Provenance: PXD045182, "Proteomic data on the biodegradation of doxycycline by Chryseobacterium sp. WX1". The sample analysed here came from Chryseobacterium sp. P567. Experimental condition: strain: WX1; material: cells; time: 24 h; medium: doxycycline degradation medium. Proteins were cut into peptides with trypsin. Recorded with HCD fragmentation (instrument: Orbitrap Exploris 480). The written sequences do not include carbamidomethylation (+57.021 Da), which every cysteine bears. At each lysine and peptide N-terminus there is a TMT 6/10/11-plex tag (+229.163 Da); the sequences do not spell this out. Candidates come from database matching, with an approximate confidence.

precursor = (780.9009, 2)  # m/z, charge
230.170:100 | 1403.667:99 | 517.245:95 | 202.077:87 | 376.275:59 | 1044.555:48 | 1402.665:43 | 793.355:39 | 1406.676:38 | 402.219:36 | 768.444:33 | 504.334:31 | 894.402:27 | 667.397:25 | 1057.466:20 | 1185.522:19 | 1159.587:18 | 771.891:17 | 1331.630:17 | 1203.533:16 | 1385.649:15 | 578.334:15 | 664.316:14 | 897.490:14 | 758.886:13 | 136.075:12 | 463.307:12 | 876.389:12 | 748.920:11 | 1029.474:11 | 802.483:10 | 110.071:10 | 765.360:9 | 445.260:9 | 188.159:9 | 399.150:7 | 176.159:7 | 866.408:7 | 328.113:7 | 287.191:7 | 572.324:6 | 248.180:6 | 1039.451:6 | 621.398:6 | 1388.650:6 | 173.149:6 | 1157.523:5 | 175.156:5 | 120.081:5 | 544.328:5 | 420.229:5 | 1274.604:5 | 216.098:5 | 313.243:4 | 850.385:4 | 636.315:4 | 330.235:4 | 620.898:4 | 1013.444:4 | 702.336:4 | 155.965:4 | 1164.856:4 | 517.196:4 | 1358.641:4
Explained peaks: 120.081 = F immonium; 136.075 = Y immonium; 230.170 = cleaved tag; 287.191 = b1; 376.275 = y1; 402.219 = b2; 504.334 = y2; 517.245 = b3; 636.315 = a4; 664.316 = b4; 667.397 = y3; 765.360 = a5; 768.444 = y4; 771.891 = precursor-H2O++; 793.355 = b5; 866.408 = a6; 876.389 = b6-H2O; 894.402 = b6; 897.490 = y5; 1029.474 = a7; 1039.451 = b7-H2O; 1044.555 = y6; 1057.466 = b7; 1157.523 = a8; 1159.587 = y7; 1185.522 = b8; 1274.604 = y8
Rank 1: GDDFETYQK
Estimated probability: 0.99
Precursor error: -0.1 ppm; Share of listed intensity explained: 57%; Backbone bonds with an ion: 8 of 8; Source protein: Prevent-host-death protein (EU348_00995, A0A411DHI6); Position in protein: 72-80; Observed mass: 1559.787 Da